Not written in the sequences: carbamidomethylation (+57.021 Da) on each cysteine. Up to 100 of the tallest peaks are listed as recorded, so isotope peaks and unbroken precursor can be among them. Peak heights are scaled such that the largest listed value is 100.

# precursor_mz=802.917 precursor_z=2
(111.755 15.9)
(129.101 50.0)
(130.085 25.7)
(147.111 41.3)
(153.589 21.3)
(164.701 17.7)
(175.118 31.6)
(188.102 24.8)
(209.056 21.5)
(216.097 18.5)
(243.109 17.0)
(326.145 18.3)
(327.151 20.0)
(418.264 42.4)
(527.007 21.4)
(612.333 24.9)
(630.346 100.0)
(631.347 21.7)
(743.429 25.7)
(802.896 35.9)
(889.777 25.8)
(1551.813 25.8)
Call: NTQNFEKLPDGTIK
Probability: 90%
Molecular formula: C70H113N19O24 | Calculated mass: 1603.8206 Da | Matched intensity: 63% | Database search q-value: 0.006 | From protein: DNA topoisomerase 1 (topA, A0A0K2G8P4) | Residues: 641-654 | Taxon: Nitrospira moscoviensis | Observed mass: 1603.819 Da | Order not fixed by the main ion series: N1-T2, Q3-K7, P9-D10, G11-I13
Peaks accounted for:
mz,ion
129.101,y1-H2O+
130.085,y1-NH3+
147.111,y1+
188.102,a2+
216.097,b2+
243.109,internal-QN
326.145,b3-H2O+
418.264,y4+
612.333,y6-H2O+
630.346,y6+
631.347,y6+ M+1
743.429,y7+

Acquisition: Material from Nitrospira moscoviensis was analysed. The sample: run type: fraction series; strain: M-1; genome: NZ_CP011801.1; material: cells; medium: NOB mineral salts medium with nitrite; setting: membrane bioreactor, steady state; extract: soluble protein fraction, high pH reversed-phase fractionated; fraction: high pH fraction 3. Protein cleavage by trypsin. Acquisition instrument: Q Exactive.